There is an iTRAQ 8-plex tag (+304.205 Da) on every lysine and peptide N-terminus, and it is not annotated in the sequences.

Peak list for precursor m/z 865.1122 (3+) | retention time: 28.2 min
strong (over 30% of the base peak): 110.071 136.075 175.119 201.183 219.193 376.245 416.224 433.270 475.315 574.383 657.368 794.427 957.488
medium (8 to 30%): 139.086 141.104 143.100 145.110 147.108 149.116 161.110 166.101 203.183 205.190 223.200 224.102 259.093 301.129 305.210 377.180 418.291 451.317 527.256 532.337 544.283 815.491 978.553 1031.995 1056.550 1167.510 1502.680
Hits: {"AVVPSGYLDDDTVYHLQPSGR": "99%"}
Elemental formula: C108[13C]7H177N30[15N]O37
Calculated monoisotopic mass: 2592.3127 Da
Protein's organism: Acanthochromis polyacanthus
Measured neutral mass: 2592.315 Da
Labelled peaks: 175.119 y1+, 416.224 y4+, 544.283 y5+, 657.368 y6+, 794.427 y7+, 957.488 y8+, 1056.550 y9+, 1502.680 y13+, 376.245 b1+, 475.315 b2+, 574.383 b3+, 815.491 b6+, 978.553 b7+, 527.256 y5-NH3+, 301.129 int. YH, 110.071 imm H, 136.075 imm Y, 305.210 whole tag

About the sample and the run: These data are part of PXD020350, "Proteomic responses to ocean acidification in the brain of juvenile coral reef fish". The sample originates from Acanthochromis polyacanthus. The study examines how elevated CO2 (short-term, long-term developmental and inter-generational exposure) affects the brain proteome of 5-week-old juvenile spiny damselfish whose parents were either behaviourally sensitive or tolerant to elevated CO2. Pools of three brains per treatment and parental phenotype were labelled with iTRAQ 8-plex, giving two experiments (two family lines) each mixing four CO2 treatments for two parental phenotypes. Sample conditions: material: whole brain; time: juvenile, 5 weeks old; extract: protein, tryptic peptides, SCX fractionated; mixed channels: control and elevated CO2 (short-term, long-term, inter-generational) for sensitive and tolerant parental phenotypes. Enzyme: trypsin. MS/MS acquired on Q Exactive HF.